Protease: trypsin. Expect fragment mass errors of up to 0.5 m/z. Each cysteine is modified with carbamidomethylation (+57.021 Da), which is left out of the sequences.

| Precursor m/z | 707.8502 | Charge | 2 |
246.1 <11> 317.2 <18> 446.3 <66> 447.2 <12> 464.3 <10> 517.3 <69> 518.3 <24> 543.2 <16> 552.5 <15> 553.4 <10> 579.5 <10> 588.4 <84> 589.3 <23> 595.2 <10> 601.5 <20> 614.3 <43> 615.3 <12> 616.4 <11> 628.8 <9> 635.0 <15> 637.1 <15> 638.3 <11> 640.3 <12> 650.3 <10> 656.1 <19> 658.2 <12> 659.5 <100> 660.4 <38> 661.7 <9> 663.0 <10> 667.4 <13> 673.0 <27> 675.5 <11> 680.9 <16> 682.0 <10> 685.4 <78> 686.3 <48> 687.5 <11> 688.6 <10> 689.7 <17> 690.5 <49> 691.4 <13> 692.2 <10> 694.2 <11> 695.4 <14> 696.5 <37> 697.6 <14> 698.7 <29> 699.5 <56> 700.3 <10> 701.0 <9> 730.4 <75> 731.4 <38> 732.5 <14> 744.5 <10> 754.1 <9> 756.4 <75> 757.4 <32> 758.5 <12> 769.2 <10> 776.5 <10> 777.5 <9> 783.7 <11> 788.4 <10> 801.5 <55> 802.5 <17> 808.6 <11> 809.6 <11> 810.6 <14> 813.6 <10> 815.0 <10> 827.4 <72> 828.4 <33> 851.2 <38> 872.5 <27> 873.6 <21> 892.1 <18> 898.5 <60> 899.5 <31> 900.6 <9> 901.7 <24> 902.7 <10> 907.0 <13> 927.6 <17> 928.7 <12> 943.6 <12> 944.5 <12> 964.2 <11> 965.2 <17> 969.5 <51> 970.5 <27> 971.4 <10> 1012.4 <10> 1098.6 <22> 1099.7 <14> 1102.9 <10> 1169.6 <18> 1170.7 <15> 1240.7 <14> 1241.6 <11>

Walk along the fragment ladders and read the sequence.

The precursor is at m/z 707.8502, its charge is 2+, and its neutral mass is 1413.686 Da.

Stepping through the y ions from the C-terminus, beginning from water plus a proton (19.018):
y2 246.1: +227.1 = a gap consistent with A + R, or K/Q + V, or L/I + N
y3 317.2: +71.1 = A
y4 446.3: +129.1 = E
y5 517.3: +71.0 = A
y6 588.4: +71.1 = A
y7 659.5: +71.1 = A
y8 730.4: +70.9 = A
y9 801.5: +71.1 = A
y10 872.5: +71.0 = A
y11 943.6: +71.1 = A
From the end of the y ladder to the whole peptide (MH+): 471.1 = a gap (residues unknown)

b fragments, read from the N-terminus, starting with one proton (1.007):
b ion 543.2: +542.2 = a gap (residues unknown)
b ion 614.3: +71.1 = A
b ion 685.4: +71.1 = A
b ion 756.4: +71.0 = A
b ion 827.4: +71.0 = A
b ion 898.5: +71.1 = A
b ion 969.5: +71.0 = A
b ion 1098.6: +129.1 = E
b ion 1169.6: +71.0 = A
b ion 1240.7: +71.1 = A
From the final b ion to the whole peptide (MH+ minus water): 156.0 = R

So far the sequence reads [471.1]AAAAAAAEAAR, with masses in place of the unread parts.

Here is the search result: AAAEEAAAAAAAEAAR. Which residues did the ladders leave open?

Gap 471.1 -> AAAEE (471.197)
Total: 1413.685 Da calculated, 1413.686 Da from the precursor.

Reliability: 99%
Peak labels:
246.1 → y2
317.2 → y3
446.3 → y4
447.2 → y4 isotope
517.3 → y5
518.3 → y5 isotope
543.2 → b6
588.4 → y6
589.3 → y6 isotope
601.5 → y13^2+
614.3 → b7
615.3 → b7 isotope
659.5 → y7
660.4 → y7 isotope
685.4 → b8
730.4 → y8
731.4 → y8 isotope
756.4 → b9
757.4 → b9 isotope
801.5 → y9
802.5 → y9 isotope
827.4 → b10
828.4 → b10 isotope
872.5 → y10
898.5 → b11
899.5 → b11 isotope
943.6 → y11
969.5 → b12
970.5 → b12 isotope
1098.6 → b13
1099.7 → b13 isotope
1169.6 → b14
1170.7 → b14 isotope
1240.7 → b15
1241.6 → b15 isotope